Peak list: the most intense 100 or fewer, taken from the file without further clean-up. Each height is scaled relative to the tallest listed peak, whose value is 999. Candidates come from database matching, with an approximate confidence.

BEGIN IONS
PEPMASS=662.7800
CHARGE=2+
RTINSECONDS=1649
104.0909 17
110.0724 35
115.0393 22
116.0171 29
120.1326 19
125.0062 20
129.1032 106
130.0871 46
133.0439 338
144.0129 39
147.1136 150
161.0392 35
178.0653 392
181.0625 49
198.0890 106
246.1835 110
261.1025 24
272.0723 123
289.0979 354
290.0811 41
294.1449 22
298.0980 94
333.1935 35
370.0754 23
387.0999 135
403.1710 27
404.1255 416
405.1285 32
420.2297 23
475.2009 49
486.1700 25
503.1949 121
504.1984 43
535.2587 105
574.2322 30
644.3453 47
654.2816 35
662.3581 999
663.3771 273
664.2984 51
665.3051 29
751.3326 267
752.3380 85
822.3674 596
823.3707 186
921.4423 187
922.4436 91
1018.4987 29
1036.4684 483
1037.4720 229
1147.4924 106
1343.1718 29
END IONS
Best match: C[Carbamidomethyl]QDVASEC[Carbamidomethyl]EVK
How sure: good, 90%
Alternatives: none close
PTMs: carbamidomethylation on C1 and carbamidomethylation on C8; Calculated monoisotopic mass: 1323.5435 Da; Mass error: +1.5 ppm; Intensity explained: 64%; Protein: Thioredoxin (TXN, P10599); Precursor neutral mass: 1323.545 Da; Residues the ladder does not order: C1-Q2, S6-E7, C8-E9
Peak annotations: 147.11 y1, 246.18 y2, 535.26 y4, 751.33 y6, 822.37 y7, 921.44 y8, 1036.47 y9, 289.10 b2, 404.13 b3, 503.19 b4, 574.23 b5, 129.10 y1-H2O, 130.09 y1-NH3, 1147.49 y10-NH3, 272.07 b2-NH3, 387.10 b3-NH3, 486.17 b4-NH3, 133.04 a1, 261.10 a2, 475.20 a4, 290.08 int. EC[Carbamidomethyl], 405.13 b3 M+1, 504.20 b4 M+1, 752.34 y6 M+1, 823.37 y7 M+1, 922.44 y8 M+1, 1037.47 y9 M+1

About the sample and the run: organism=Homo sapiens. Sample conditions: material: cell line. Dissociation method: HCD.